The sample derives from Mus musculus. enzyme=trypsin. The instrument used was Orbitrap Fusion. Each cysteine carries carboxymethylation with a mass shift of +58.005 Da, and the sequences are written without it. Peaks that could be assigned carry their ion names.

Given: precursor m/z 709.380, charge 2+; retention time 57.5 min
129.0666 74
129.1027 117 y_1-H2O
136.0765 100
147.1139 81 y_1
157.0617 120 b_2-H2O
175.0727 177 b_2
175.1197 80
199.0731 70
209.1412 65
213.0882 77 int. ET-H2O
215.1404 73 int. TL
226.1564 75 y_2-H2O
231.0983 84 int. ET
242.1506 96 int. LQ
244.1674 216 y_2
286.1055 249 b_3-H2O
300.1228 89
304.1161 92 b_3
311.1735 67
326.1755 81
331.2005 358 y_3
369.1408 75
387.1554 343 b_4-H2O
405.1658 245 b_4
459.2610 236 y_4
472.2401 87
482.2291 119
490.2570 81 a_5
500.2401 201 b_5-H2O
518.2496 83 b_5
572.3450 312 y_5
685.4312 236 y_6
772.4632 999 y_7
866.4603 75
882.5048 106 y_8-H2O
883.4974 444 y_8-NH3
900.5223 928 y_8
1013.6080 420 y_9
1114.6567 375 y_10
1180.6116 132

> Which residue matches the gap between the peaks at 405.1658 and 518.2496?
Observed 113.0838, residue mass 113.0841, matched to leucine or isoleucine (L/I).

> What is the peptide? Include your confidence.
SSETLQSIIQSPK
Estimated confidence: very high, 99%
Other candidates: -

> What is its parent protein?
Pyrin and HIN domain-containing protein 1 (Pyhin1, Q8BV49), residues 166 to 178 (other genes whose proteins hold it: 1).